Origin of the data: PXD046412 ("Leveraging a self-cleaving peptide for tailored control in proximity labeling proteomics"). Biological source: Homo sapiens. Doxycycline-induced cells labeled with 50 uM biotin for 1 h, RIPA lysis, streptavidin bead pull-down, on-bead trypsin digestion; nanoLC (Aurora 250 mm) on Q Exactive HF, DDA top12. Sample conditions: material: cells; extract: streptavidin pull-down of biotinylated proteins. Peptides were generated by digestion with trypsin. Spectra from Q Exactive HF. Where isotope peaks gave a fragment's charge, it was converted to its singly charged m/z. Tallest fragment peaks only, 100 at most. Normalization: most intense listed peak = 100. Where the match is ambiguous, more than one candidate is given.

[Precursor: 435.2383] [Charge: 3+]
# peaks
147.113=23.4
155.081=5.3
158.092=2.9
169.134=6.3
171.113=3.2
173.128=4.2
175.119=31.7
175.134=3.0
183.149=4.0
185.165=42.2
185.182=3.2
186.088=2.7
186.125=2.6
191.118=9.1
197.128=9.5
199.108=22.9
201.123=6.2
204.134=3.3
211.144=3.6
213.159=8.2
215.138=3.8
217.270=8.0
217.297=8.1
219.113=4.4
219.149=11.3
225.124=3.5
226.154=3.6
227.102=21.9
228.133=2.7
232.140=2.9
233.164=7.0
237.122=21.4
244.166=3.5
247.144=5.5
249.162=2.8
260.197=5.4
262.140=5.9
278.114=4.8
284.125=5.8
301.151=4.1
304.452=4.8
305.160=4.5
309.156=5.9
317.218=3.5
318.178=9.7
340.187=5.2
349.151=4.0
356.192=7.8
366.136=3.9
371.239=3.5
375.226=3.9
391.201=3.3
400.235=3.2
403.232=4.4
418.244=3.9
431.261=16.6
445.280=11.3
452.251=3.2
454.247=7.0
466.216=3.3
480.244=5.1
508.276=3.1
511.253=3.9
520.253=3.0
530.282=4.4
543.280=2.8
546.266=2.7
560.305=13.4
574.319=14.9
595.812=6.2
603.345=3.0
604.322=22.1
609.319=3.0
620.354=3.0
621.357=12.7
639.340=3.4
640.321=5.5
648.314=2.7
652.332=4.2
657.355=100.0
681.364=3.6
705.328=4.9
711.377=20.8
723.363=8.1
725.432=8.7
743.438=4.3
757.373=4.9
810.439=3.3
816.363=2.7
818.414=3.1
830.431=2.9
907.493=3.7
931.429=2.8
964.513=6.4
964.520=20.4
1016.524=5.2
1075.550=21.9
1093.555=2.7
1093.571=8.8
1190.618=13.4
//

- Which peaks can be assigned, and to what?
  147.11 (y1+), 260.20 (y2+), 317.22 (y3+), 445.28 (y5+), 574.32 (y6+), 711.38 (y7+), 356.19 (y7++), 810.44 (y8+), 907.49 (y9+), 964.52 (y10+), 1093.57 (y11+), 1190.62 (y12+), 595.81 (y12++), 211.14 (b2+), 340.19 (b3+), 1075.55 (y11-H2O+), 183.15 (a2+), 186.09 (GAG internal), 284.13 (PEG internal), 480.24 (PEGPV internal), 520.25 (PVHEG internal)

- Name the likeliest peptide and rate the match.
  LPEGPVHEGAGLK, probability 0.99

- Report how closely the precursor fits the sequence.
  Theoretical m/z = 435.2383, thus error = -0.1 ppm.

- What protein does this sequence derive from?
  Protein AHNAK2 (AHNAK2, Q8IVF2), residues 4366 to 4378.

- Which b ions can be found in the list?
  b2 and b3.